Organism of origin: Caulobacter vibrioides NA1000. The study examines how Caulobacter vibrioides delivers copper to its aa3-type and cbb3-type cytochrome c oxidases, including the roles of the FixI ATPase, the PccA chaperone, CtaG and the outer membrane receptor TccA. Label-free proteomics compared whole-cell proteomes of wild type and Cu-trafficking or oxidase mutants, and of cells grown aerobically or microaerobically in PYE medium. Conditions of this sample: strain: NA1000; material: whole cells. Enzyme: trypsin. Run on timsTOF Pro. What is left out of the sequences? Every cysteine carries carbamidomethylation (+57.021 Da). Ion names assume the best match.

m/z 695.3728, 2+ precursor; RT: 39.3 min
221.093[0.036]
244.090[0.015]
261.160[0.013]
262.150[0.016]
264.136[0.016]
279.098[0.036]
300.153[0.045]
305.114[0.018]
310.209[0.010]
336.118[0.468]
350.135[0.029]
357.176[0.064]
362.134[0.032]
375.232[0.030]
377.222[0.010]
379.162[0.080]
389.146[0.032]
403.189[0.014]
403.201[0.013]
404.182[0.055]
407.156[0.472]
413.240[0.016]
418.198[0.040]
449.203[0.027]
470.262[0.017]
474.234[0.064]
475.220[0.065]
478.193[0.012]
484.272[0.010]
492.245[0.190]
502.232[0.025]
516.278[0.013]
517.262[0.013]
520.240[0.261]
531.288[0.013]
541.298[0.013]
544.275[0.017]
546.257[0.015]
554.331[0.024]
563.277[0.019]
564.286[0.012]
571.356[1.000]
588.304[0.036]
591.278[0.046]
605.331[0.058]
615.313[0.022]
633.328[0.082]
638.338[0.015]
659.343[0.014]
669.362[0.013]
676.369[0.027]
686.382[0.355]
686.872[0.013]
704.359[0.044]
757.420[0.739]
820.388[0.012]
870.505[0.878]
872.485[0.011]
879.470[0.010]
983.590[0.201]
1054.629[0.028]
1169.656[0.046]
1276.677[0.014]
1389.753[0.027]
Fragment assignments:
ion	m/z
b2	221.09
y2	262.15
internal YD	279.10
internal DAI	300.15
b3	336.12
internal YDA	350.14
y3	375.23
a4	379.16
b4-18	389.15
b4	407.16
internal DAIL	413.24
a5	492.25
b5-18	502.23
b5	520.24
y5-17	554.33
y5	571.36
a6	605.33
b6-18	615.31
b6	633.33
y6-17	669.36
a7	676.37
y6	686.38
b7	704.36
y7	757.42
y8	870.51
y9	983.59
y10	1054.63
y11	1169.66
Best match: GYDAILADPVLSR
Posterior probability: 0.99
Calculated mass: 1388.7300 Da
Precursor error: +0.8 ppm
Intensity explained: 87%
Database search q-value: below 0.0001
From protein: Aminotransferase class I family protein (CCNA_02244, A0A0H3C9C3)
Protein positions: 72-84
Organism: Caulobacter vibrioides
Order not fixed by the main ion series: G1-Y2, P9-V10, S12-R13